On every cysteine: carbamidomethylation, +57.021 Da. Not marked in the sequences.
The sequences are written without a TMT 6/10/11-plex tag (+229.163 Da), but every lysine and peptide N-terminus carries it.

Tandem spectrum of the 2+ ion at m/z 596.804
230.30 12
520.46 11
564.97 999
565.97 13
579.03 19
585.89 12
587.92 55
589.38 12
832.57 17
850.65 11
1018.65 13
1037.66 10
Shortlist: {"M[Oxidation]SPAMSPAR": "45%", "MSPAM[Oxidation]SPAR": "40%"}
Positional isomers that this scan does not fully resolve.
Observed mass: 1191.593 Da
Annotation, assuming the first:
parent-18^2 587.92

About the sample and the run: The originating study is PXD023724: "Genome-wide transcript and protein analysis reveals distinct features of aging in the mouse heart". This one is from Mus musculus. Whole hearts lysed in SDS buffer, reduced/alkylated, methanol/chloroform precipitated, Lys-C/trypsin digested, TMT 10-plex labelled, basic reversed-phase fractionated into 24 fractions, LC-MS/MS on Orbitrap Fusion. Cleavage enzyme: trypsin. Peptides were fragmented with CID and the spectra were recorded on Orbitrap Fusion. Expect fragment mass errors of up to 0.5 m/z.